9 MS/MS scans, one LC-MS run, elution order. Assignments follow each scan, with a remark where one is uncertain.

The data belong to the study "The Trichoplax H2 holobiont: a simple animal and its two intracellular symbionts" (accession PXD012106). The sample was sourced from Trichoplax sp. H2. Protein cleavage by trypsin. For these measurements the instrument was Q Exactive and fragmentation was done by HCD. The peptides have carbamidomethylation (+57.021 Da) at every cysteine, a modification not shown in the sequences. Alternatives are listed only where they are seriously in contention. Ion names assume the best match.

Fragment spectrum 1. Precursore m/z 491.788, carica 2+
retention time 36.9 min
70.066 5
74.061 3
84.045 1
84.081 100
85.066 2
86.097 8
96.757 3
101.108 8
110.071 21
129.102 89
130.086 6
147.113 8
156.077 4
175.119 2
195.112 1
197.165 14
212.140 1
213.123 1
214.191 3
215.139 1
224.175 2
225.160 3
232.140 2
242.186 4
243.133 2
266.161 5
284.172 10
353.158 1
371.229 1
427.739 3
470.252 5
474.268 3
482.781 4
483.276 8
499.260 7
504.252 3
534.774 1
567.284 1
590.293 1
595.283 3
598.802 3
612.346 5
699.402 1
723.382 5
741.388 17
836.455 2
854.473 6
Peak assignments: y1 +K 147.113 | y2 +H 284.172 | y4 +SQ 499.260 | y5 +I 612.346 | y6 +E 741.388 | y7 +I 854.473 | y7^2 427.739 | b2 +KI 242.186 | b3 +E 371.229 | b6 +ISQ 699.402 | b7 +H 836.455 | y1-18 129.102 | y1-17 130.086 | y2-18 266.161 | y6-18 723.382 | b2-18 224.175 | b2-17 225.160 | a1 101.108 | a2 214.191 | precursor-18^2 482.781 | precursor-17^2 483.276 | int. SQH 353.158 | immonium E-18 84.045 | immonium K-17 84.081 | immonium L/I 86.097 | immonium H 110.071
Plausible peptides:
* KIEISQHK: 99%
Share of listed intensity explained: 84%; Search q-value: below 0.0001; Neutral mass: 981.561 Da; Residues the ladder does not order: S5-Q6

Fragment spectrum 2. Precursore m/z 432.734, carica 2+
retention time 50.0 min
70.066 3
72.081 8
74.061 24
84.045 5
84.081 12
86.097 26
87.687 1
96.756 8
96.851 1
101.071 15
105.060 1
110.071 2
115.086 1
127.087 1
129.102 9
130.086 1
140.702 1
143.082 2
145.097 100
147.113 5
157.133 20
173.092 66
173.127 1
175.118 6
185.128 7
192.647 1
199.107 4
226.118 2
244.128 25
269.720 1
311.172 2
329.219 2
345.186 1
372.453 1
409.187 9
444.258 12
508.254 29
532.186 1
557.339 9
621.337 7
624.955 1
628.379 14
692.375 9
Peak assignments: y1 +R 175.118 | y3 +M(+15.99)S 409.187 | y4 +V 508.254 | y5 +I 621.337 | y5^2 311.172 | y6 +A 692.375 | b2 +TA 173.092 | b3 +A 244.128 | y3-64 345.186 | y4-64 444.258 | y5-64 557.339 | y6-64 628.379 | b3-18 226.118 | a1 74.061 | a2 145.097 | int. AA-28 115.086 | int. AA 143.082 | int. AI-28 157.133 | int. AI 185.128 | immonium V 72.081 | immonium L/I 86.097
Plausible peptides:
* TAAIVM(+15.99)SR: 99%
Share of listed intensity explained: 82%; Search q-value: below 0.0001; Neutral mass: 863.453 Da; Residues the ladder does not order: T1-A2, M6-S7

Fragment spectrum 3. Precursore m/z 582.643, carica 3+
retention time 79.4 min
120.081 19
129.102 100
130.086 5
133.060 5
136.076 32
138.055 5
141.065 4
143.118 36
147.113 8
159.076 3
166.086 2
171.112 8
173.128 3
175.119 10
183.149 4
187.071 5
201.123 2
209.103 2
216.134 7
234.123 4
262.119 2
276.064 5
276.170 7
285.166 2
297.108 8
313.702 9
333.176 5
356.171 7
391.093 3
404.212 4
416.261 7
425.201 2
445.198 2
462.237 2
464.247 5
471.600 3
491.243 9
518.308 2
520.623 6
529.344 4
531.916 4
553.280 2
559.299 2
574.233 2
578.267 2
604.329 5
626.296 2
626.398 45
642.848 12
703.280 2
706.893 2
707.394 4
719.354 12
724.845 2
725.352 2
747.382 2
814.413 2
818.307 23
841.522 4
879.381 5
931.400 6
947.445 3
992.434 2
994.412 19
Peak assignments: y1 +R 175.119 | y3 +LQ 416.261 | y4 +I 529.344 | y5 +P 626.398 | y5^2 313.702 | y7 +SK 841.522 | y11^2 642.848 | y12^2 +K 706.893 | y12^3 471.600 | y13^3 +F 520.623 | b2 +AD 187.071 | b4 +FK 462.237 | b9 992.434 | y2-18 285.166 | a2 159.076 | immonium F 120.081
Plausible peptides:
* ADFKADQESKPILQR: 99%
Share of listed intensity explained: 26%; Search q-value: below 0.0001; Neutral mass: 1744.907 Da; Residues the ladder does not order: A1-D2, A5-E8, L13-Q14
Apparently also in the isolation window: GIDCDISAGEK/2 at m/z 582.76, with y1 147.113 | b2 171.112 | y3 333.176 | y4 404.212 | y5 491.243 | y6 604.329 | y7 719.354 | y8 879.381 | y9 994.412

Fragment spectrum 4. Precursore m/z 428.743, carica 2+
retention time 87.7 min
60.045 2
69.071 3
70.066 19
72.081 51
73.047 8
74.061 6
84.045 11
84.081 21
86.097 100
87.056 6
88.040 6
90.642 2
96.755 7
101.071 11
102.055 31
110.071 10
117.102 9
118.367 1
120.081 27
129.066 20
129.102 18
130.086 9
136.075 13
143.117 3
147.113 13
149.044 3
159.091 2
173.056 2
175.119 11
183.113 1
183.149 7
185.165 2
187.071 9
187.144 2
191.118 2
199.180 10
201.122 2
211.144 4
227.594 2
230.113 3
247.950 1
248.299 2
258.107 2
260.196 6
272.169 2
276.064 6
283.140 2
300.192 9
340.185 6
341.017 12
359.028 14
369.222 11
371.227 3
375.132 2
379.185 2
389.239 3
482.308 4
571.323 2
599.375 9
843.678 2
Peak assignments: y1 +K 147.113 | y2 +L 260.196 | y3 +E 389.239 | y5 +PI 599.375 | y5^2 300.192 | b2 +AG 129.066 | b3 +E 258.107 | y1-18 129.102 | y1-17 130.086 | y3-18 371.227 | a2 101.071 | a3 230.113 | int. EPI 340.185 | immonium P 70.066 | immonium E-18 84.045 | immonium K-17 84.081 | immonium L/I 86.097 | immonium E 102.055
Plausible peptides:
* AGEPIELK: 98%
Share of listed intensity explained: 52%; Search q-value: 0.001; Neutral mass: 855.471 Da; Residues the ladder does not order: A1-G2, P4-I5

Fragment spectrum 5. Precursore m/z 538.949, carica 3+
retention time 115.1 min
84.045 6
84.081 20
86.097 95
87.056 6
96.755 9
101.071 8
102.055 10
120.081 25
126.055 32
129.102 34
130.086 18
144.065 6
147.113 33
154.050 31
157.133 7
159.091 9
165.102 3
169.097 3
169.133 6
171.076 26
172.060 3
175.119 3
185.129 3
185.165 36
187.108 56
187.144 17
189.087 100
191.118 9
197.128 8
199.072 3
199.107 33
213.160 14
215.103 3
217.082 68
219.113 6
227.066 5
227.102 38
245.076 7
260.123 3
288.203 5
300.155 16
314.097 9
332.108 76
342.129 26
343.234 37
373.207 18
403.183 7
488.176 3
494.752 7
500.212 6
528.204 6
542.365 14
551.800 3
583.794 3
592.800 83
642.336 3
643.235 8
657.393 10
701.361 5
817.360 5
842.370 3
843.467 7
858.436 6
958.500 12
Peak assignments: y1 +K 147.113 | y3 +PE 373.207 | y3^2 187.108 | b7 817.360 | y1-18 129.102 | y1-17 130.086 | b2-18 197.128 | a2 187.144 | immonium E-18 84.045 | immonium K-17 84.081 | immonium L/I 86.097 | immonium N 87.056 | immonium E 102.055
Plausible peptides:
* TITRDDDVVNIPEK: 60%
* other: 40%
Neutral mass: 1613.825 Da
Apparently also in the isolation window: SEDVPEDWDAKPVK/3 at m/z 538.93, with b2 217.082 | b3 332.108 | y3 343.234 | y5 542.365 | y6 657.393 | y7 843.467 | y8 958.500

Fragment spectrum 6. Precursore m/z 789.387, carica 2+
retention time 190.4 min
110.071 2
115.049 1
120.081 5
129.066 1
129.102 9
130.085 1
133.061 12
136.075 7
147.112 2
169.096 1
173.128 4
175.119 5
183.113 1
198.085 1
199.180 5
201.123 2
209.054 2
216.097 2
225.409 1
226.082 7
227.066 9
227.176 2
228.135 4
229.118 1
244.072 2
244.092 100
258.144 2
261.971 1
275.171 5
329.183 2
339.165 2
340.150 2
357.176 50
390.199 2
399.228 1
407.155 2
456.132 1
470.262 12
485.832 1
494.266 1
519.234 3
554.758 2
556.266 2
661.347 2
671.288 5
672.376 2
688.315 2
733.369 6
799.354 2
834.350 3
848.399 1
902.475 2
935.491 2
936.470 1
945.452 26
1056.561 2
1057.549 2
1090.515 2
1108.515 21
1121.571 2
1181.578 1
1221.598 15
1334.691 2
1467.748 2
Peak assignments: y1 +K 147.112 | y2 +Q 275.171 | y3 +D 390.199 | y4 +E 519.234 | y6 +TL 733.369 | y7 +D 848.399 | y8 +P 945.452 | y9 +Y 1108.515 | y9^2 554.758 | y10 +I 1221.598 | y11 +I 1334.691 | b2 +DQ 244.092 | b3 +I 357.176 | b4 +I 470.262 | y1-18 129.102 | y1-17 130.085 | y2-17 258.144 | y9-18 1090.515 | b2-18 226.082 | b2-17 227.066 | b3-18 339.165 | b3-17 340.150 | a2 216.097 | a3 329.183 | int. II-28 199.180 | int. II 227.176 | int. PDTLED 671.288 | immonium Y 136.075
Plausible peptides:
* DQIIYPDTLEDQK: 99%
Share of listed intensity explained: 79%; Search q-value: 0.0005; Neutral mass: 1576.759 Da; Residues the ladder does not order: D1-Q2, T8-L9

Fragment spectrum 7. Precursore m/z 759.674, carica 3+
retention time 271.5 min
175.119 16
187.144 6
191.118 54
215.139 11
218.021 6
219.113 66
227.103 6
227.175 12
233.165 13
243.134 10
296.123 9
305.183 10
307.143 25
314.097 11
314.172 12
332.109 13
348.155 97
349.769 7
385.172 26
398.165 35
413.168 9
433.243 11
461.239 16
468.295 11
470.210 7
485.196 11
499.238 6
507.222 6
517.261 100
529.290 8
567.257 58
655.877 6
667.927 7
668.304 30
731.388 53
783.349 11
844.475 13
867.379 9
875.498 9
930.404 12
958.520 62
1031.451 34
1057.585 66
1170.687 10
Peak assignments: y2 +CK 307.143 | y3 +Y 470.210 | y4 +P 567.257 | y5 +T 668.304 | y6 +D 783.349 | y7 +F 930.404 | y8 +T 1031.451 | y15^2 867.379 | b3 +ESD 332.109 | y8-18^2 507.222 | b3-18 314.097 | b4-18 413.168 | int. PGNE 398.165
Plausible peptides:
* ESDVLSPGNEFATFDTPYCK: 90%
Share of listed intensity explained: 26%; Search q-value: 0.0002; Neutral mass: 2276.000 Da; Residues the ladder does not order: E1-D3, V4-L5, S6-A12, C19-K20
Apparently also in the isolation window: FAEIVNLTLPDGTK/2 at m/z 759.41, with b2 219.113 | y3 305.183 | b3 348.155 | b4 461.239 | y5 517.261 | y8 844.475 | y9 958.520 | y10 1057.585

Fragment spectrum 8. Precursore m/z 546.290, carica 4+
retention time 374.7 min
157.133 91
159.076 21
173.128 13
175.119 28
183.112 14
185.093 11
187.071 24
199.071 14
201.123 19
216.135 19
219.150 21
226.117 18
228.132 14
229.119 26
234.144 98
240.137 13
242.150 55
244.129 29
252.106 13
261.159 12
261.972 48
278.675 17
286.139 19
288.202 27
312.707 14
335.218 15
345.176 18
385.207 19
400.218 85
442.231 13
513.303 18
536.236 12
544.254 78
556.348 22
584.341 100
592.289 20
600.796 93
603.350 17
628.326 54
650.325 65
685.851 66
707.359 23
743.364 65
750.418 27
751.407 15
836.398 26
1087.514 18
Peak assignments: y2 +SK 234.144 | y7 707.359 | y8 +E 836.398 | y10 +NH 1087.514 | y10^2 544.254 | y11^2 +I 600.796 | y12^2 +V 650.325 | y13^2 +A 685.851 | y14^2 +D 743.364 | b6 584.341 | y2-18 216.135 | y3-18 345.176 | y11-17^2 592.289 | a2 157.133 | a6 556.348 | int. GT 159.076 | int. TV-28 173.128 | int. TV-18 183.112 | int. DA 187.071 | int. TV 201.123 | int. ID 229.119 | int. KD 244.129 | int. DAV 286.139 | int. DGVI 385.207 | int. KDGV 400.218
Plausible peptides:
* AIKDGVIDAVINHESGTVESK: 90%
Share of listed intensity explained: 69%; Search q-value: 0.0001; Neutral mass: 2181.131 Da; Residues the ladder does not order: A1-V6, N12-H13, S15-E19, S20-K21

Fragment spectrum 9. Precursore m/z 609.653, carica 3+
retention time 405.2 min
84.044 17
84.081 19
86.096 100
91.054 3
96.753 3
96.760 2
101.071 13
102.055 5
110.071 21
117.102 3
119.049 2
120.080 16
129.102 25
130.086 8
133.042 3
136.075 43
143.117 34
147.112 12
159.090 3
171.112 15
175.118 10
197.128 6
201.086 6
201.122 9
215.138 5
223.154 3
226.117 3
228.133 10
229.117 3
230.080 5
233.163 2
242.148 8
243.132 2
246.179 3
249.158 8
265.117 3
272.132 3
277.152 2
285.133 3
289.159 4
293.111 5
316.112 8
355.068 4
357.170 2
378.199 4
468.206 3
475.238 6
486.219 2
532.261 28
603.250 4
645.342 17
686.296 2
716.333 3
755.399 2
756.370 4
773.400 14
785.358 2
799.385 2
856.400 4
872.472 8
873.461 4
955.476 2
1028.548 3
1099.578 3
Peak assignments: y1 +R 175.118 | y2 +N 289.159 | y3 +W 475.238 | y4 +G 532.261 | y5 +I 645.342 | y6 +Q 773.400 | y7 +V 872.472 | y9 +GV 1028.548 | b2 +GI 171.112 | b3 +A 242.148 | b5 +ED 486.219 | b8 +IEA 799.385 | b9 +G 856.400 | b10 +V 955.476 | y2-17 272.132 | y6-17 756.370 | b5-18 468.206 | a2 143.117 | int. AE 201.086 | int. DI-28 201.122 | int. IE-28 215.138 | int. VQ 228.133 | int. DI 229.117 | int. IE 243.132 | int. AED 316.112 | immonium E-18 84.044 | immonium L/I 86.096 | immonium Q 101.071 | immonium E 102.055 | immonium W 159.090
Plausible peptides:
* GIAEDIEAGVVQIGWNR: 99%
Share of listed intensity explained: 60%; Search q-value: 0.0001; Neutral mass: 1825.937 Da; Residues the ladder does not order: G1-I2, E4-D5, I6-A8